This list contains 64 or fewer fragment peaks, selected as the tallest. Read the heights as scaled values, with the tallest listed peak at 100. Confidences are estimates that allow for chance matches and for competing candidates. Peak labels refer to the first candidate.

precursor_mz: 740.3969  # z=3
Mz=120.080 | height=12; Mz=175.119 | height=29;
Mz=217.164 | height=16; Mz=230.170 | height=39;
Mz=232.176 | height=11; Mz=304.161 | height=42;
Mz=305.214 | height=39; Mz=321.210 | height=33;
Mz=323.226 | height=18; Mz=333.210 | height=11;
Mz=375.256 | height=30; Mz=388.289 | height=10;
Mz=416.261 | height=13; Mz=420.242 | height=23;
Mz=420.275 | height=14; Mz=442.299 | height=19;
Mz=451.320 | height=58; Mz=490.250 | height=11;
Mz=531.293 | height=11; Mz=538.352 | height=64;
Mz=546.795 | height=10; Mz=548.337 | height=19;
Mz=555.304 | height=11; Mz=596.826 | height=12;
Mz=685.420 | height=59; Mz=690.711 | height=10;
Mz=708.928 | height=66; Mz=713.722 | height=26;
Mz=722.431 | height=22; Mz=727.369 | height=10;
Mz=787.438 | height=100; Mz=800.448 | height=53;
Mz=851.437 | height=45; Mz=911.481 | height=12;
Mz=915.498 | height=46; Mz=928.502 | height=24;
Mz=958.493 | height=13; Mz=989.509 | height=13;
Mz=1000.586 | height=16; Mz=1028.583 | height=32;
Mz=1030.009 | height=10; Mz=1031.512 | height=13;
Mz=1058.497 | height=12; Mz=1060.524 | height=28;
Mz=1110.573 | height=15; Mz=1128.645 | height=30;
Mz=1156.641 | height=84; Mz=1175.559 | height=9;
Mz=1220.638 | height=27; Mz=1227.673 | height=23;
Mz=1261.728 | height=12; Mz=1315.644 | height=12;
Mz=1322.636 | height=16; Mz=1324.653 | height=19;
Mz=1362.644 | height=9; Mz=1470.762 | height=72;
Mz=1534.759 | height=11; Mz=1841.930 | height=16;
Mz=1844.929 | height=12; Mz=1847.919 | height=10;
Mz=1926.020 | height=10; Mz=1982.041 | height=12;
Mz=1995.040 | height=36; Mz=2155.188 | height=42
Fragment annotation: 120.080: imm. F, 305.214: intact tag, 451.320: y1+, 490.250: b5++, 538.352: y2+, 546.795: b6++, 555.304: y7-H2O++, 685.420: y3+, 787.438: b4-CH4SO+, 800.448: y4+, 851.437: b4+, 911.481: y5-NH3+, 915.498: b5-CH4SO+, 928.502: y5+, 1028.583: b6-CH4SO+, 1110.573: y7-NH3+, 1156.641: b7-CH4SO+, 1220.638: b7+, 1227.673: b8-CH4SO+, 1470.762: b10-CH4SO+, 1534.759: b10+
Candidate peptides:
* [TMTpro]-RM[Oxidation]QDQLQAQDFSK[TMTpro] (prob. 0.99)
Elemental formula: C82[13C]14H157N23[15N]4O30S
Theoretical neutral mass: 2218.1661 Da
Mass error: +1.2 ppm
Matched intensity: 49%
Bond coverage: 9 of 12
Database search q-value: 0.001
Measured neutral mass: 2218.169 Da
Order not fixed by the main ion series: R1-D4

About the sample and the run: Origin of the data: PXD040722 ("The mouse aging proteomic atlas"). The sample is from Mus musculus. Sample conditions: strain: C57BL/6J; genotype: wild type; mixed in run: ages 6, 15, 24 and 30 months. Protease: trypsin. Source instrument: Orbitrap Fusion Lumos.